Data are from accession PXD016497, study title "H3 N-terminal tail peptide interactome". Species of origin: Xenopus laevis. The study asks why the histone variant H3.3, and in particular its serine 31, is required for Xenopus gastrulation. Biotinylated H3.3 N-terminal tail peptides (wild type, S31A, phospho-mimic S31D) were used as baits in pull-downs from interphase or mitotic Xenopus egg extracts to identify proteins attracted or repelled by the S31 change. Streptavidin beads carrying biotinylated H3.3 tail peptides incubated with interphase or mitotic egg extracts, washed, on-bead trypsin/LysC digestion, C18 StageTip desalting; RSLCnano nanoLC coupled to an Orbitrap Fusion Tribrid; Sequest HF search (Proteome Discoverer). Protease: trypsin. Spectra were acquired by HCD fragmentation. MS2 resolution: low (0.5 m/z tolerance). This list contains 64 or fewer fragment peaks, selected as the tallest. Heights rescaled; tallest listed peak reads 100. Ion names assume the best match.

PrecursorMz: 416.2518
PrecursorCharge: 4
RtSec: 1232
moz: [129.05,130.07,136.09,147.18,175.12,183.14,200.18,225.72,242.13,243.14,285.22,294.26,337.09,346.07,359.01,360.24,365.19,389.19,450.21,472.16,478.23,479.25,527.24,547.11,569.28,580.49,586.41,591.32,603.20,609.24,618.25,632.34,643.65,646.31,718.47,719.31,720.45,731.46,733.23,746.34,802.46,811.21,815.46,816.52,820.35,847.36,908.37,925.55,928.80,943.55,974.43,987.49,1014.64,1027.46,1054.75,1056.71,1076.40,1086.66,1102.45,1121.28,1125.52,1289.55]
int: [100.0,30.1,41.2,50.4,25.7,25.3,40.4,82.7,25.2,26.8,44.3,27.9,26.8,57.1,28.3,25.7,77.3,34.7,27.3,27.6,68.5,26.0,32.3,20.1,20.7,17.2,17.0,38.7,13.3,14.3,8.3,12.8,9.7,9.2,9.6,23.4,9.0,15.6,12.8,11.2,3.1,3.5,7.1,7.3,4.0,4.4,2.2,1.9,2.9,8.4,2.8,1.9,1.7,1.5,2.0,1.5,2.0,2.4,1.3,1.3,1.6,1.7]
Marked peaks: y1 at 147.18; y3 at 346.07; y7 at 815.46; y8 at 943.55; b2 at 294.26; b3 at 365.19; b3++ at 183.14; b4 at 478.23; b5 at 591.32; b6 at 719.31; b7 at 847.36; y2-H2O at 200.18; a3 at 337.09; a4 at 450.21; a1 or y1-H2O at 129.05; b4 M+1 at 479.25; b6 M+1 at 720.45
ID: RHAILQQLENIKAK 99%
PTMs: none
Formula: C73H128N24O20
Precursor error: +2.7 ppm
Intensity explained: 48%
Bond coverage: 8 of 13
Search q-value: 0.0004
Observed mass: 1660.978 Da